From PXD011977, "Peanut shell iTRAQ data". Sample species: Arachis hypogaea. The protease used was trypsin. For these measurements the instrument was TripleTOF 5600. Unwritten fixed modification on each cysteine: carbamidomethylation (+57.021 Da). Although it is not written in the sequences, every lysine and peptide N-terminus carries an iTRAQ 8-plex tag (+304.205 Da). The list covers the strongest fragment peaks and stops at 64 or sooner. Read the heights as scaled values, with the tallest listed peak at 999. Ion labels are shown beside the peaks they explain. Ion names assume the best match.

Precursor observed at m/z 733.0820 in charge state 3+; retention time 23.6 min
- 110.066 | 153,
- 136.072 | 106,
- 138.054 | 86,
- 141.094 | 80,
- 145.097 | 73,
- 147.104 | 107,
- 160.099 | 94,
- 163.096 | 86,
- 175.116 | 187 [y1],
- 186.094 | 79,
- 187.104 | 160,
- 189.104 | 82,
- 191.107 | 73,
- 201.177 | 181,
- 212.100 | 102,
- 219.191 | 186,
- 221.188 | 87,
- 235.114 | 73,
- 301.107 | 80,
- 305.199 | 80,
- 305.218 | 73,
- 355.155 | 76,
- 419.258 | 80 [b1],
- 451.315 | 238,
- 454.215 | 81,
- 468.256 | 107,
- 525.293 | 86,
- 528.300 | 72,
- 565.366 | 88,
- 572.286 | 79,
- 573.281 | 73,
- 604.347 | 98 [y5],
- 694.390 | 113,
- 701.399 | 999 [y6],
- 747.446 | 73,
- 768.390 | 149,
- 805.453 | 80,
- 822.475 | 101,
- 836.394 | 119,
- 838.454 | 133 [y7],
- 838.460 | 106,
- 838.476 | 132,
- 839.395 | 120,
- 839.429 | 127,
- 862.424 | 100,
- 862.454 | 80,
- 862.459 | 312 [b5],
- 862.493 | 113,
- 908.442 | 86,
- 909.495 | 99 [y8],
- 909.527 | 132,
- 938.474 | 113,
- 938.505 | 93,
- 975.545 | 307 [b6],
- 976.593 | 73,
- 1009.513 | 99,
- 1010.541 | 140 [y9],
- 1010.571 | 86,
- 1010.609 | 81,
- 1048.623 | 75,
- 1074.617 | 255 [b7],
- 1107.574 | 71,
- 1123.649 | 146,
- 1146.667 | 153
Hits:
- NQTVDLVLTAHPTQSIR (0.99)
Modified residues: only the fixed ones
Precursor error: +3.3 ppm
Bond coverage: 10 of 16
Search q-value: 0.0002
Measured neutral mass: 2196.224 Da